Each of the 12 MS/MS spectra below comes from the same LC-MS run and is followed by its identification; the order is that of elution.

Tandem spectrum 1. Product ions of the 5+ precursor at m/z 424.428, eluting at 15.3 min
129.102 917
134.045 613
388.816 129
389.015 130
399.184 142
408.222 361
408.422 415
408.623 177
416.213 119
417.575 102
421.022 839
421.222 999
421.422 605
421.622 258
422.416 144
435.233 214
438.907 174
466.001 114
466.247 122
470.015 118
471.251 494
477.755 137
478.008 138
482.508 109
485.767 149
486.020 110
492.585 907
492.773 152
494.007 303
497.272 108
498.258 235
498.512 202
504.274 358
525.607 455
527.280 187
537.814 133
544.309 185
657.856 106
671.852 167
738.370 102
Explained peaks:
mz,ion
421.222,precursor-NH3^5 isotope
492.585,y13^3
421.022,precursor-NH3^5
134.045,y1
421.422,precursor-NH3^5 2nd isotope
525.607,y14^3
408.222,b8^2
421.622,precursor-NH3^5 3rd isotope
435.233,y11^3
527.280,b5-NH3
544.309,b5
399.184,b4-NH3
416.213,b4
738.370,y13^2
Best hit: KESAKVGDQAQRRVM(ox)KGVD
Confidence: 0.90
Explained intensity: 52%
Organism: Homo sapiens

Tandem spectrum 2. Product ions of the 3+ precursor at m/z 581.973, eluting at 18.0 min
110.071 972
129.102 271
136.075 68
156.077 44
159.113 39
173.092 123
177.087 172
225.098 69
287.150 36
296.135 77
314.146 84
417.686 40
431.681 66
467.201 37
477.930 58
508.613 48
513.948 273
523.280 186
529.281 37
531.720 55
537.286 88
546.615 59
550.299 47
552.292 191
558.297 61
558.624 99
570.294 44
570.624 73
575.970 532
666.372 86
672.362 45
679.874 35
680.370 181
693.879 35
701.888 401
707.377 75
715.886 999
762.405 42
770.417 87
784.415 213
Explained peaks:
mz,ion
715.886,b12^2
110.071,imm. H
575.970,precursor-H2O^3
784.415,b13^2
680.370,b11^2
177.087,y2
314.146,y3
296.135,y3-H2O
707.377,b12-NH3^2
225.098,internal-HS
287.150,b2-NH3
Best hit: FRGHSKTREFLAHSA
Confidence: 0.90
Explained intensity: 55%
Organism: Homo sapiens

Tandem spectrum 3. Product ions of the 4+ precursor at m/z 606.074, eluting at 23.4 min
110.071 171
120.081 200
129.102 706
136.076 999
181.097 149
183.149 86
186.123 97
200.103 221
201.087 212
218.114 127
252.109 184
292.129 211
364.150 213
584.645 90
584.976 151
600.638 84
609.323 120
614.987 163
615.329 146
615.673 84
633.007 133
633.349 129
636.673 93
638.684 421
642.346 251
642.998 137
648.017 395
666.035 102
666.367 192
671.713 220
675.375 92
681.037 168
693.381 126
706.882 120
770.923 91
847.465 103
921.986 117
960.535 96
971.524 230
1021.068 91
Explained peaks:
mz,ion
136.076,imm. Y
648.017,b17^3
971.524,b17^2
200.103,y2-H2O
364.150,y3-NH3
201.087,y2-NH3
681.037,b18^3
614.987,b16^3
218.114,y2
706.882,b12^2
921.986,b16^2
186.123,b5^3
770.923,b13^2
1021.068,b18^2
Best hit: (ac)-SGIKKQKTENQQKSTNVVYQA
Confidence: 0.90
Explained intensity: 42%
Organism: Homo sapiens

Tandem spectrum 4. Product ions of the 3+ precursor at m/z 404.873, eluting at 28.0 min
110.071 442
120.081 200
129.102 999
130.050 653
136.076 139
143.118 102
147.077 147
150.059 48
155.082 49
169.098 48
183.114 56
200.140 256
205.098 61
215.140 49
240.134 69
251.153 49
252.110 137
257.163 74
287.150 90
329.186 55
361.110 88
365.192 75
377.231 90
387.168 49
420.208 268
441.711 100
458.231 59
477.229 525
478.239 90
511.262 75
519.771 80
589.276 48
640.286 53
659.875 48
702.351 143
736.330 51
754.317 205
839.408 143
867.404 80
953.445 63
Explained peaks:
mz,ion
130.050,y1-NH3
477.229,b8^2
110.071,imm. H
420.208,b7^2
200.140,b2
147.077,y1
702.351,b6
839.408,b7
252.110,internal-HN
867.404,y7-NH3
365.192,internal-IHN
511.262,y4
953.445,b8
183.114,b2-NH3
329.186,b3
Best hit: AKEEMIHNLQ
Confidence: 0.99
Explained intensity: 51%
Organism: Homo sapiens

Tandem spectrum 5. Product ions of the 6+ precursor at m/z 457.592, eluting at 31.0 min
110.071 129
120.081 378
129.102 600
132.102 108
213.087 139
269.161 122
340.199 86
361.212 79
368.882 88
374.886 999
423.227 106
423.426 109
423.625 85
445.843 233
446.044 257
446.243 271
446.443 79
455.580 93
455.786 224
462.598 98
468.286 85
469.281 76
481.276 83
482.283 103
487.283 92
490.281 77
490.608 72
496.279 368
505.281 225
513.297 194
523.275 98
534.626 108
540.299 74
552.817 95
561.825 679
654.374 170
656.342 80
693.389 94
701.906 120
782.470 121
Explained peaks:
mz,ion
374.886,y9^3
561.825,y9^2
129.102,b2^2
120.081,imm. F
455.786,y7^2
513.297,y8^2
654.374,y5
213.087,internal-DP
110.071,imm. H
269.161,y2
782.470,y6
701.906,b12^2
132.102,y1
523.275,internal-WKAH
552.817,y9-H2O^2
693.389,b12-NH3^2
340.199,y3
469.281,internal-PDKK
540.299,b14^3
Best hit: KKLEKEGKIFSNTDPDKKWKAHL
Confidence: 0.99
Explained intensity: 62%
Organism: Homo sapiens

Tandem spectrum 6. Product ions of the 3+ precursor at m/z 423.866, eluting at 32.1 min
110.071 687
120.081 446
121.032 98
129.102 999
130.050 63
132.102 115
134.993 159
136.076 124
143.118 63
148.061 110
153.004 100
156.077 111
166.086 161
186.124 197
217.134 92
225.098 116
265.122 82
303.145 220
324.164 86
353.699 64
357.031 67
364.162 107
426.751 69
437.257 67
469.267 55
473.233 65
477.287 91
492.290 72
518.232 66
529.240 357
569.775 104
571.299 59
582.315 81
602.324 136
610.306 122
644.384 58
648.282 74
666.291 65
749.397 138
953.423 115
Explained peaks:
mz,ion
110.071,imm. H
120.081,imm. F
529.240,y4
303.145,y2
166.086,y1
953.423,y7
364.162,internal-HPE
569.775,y9^2
265.122,y4^2
648.282,y5-H2O
666.291,y5
Best hit: MGKTWHPEHF
Confidence: 0.99
Explained intensity: 40%
Organism: Homo sapiens

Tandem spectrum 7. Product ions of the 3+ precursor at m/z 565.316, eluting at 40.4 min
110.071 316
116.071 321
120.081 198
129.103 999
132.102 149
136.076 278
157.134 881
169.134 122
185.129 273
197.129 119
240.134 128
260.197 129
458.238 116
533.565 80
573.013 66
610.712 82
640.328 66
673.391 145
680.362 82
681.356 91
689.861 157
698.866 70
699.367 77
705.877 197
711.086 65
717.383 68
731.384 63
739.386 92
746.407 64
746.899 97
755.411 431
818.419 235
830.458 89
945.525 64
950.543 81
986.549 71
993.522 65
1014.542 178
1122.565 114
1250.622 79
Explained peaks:
mz,ion
157.134,a2
755.411,y12^2
136.076,imm. Y
185.129,b2
705.877,y11^2
132.102,y1
260.197,y2
458.238,internal-VSDR
746.899,y12-NH3^2
680.362,y5
746.407,y12-H2O^2
Best hit: AIVSDRKMIYEQKI
Confidence: 0.90
Explained intensity: 39%
Organism: Homo sapiens

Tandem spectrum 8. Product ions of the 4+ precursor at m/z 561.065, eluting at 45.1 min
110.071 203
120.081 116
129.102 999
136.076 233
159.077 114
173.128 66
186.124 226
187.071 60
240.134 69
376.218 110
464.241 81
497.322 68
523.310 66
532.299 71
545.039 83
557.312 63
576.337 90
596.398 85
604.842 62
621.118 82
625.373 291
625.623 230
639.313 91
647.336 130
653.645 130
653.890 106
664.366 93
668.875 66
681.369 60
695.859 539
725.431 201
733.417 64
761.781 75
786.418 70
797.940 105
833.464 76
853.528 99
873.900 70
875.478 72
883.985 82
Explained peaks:
mz,ion
376.218,y4
797.940,b14^2
664.366,y13^2
576.337,y6
883.985,b16^2
833.464,b15^2
875.478,b16-NH3^2
532.299,b14^3
786.418,b7
733.417,b13^2
Best hit: DGVKSWLKPRLGQEATVGKAT
Confidence: 0.90
Explained intensity: 15%
Organism: Homo sapiens

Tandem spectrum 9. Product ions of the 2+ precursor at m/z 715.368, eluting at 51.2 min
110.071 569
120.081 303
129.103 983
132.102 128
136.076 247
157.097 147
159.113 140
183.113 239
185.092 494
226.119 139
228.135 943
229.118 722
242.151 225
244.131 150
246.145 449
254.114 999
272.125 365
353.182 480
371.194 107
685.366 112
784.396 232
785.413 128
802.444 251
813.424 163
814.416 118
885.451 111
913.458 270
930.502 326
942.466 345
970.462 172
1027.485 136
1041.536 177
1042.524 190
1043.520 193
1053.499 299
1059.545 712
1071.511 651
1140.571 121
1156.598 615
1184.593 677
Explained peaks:
mz,ion
254.114,b3-H2O
228.135,y2-H2O
229.118,y2-NH3
1059.545,y9
1184.593,b11
1071.511,b10
1156.598,a11
185.092,b2
353.182,b4-H2O
246.145,y2
272.125,b3
942.466,a9
930.502,y8
1053.499,b10-H2O
802.444,y7
784.396,b7
242.151,internal-IQ
1043.520,a10
1042.524,y9-NH3
1041.536,y9-H2O
970.462,b9
244.131,a3
157.097,a2
785.413,y7-NH3
371.194,b4
Best hit: (ac)-AASVEQREGTIQV
Confidence: 0.99
Explained intensity: 73%
Organism: Homo sapiens

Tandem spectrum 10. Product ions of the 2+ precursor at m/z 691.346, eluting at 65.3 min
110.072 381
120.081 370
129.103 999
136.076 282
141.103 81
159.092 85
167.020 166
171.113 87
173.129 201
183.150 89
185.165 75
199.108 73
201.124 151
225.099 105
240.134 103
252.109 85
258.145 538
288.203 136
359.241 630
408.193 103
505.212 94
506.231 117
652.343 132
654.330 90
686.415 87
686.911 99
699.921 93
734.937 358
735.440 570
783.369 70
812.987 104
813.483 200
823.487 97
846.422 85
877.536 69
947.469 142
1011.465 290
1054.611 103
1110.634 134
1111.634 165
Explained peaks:
mz,ion
258.145,b3
120.081,imm. F
1011.465,y8
947.469,y8-CH4SO
506.231,y8^2
240.134,b3-H2O
408.193,y3
505.212,internal-PMEF
654.330,y5
783.369,y6
Best hit: SGIIPMEFVNKM(ox)
Confidence: 0.90
Explained intensity: 24%
Organism: Homo sapiens

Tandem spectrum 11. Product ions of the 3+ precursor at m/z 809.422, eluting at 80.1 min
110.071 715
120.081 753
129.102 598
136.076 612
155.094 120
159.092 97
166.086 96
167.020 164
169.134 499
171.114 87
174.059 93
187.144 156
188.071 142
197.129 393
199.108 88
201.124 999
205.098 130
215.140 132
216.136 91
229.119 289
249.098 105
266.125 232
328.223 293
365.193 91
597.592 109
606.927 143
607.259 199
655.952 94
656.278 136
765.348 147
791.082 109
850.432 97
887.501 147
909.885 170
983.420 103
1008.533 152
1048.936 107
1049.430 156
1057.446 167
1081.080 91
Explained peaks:
mz,ion
120.081,imm. F
110.071,imm. H
136.076,imm. Y
266.125,b2
1057.446,b9
765.348,b7
249.098,b2-NH3
166.086,y1
1081.080,y18^2
365.193,b3
Best hit: HQVVEDGYEFFAKRQLVTLF
Confidence: 0.90
Explained intensity: 33%

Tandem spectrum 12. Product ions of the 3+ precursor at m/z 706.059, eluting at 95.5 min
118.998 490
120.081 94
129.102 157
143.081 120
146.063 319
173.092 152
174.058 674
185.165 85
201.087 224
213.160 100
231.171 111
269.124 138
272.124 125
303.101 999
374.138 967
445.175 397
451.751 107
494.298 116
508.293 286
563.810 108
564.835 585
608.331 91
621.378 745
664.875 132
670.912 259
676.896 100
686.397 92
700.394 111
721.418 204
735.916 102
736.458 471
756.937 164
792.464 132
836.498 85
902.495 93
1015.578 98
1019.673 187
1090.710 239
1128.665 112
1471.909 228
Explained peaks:
mz,ion
303.101,b2
374.138,b3
174.058,b1
736.458,y14^2
445.175,b4
146.063,a1
1090.710,y10
1471.909,y14
201.087,internal-EA
1019.673,y9
173.092,internal-EA-CO
269.124,internal-PGN
792.464,y15-NH3^2
272.124,internal-EAA
143.081,internal-AA
231.171,y2
213.160,y2-H2O
836.498,y16^2
Best hit: (ac)-MEAAAEPGNLAGVRHIILVL
Confidence: 0.90
Explained intensity: 57%
Organism: Homo sapiens

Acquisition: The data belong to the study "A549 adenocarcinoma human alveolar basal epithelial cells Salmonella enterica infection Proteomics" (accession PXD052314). Species listed for the study: Escherichia coli and Homo sapiens. Sample details: strain: A549; material: cells. Enzyme: none (no digestion step). MS/MS on Orbitrap Exploris 480, fragmentation by HCD.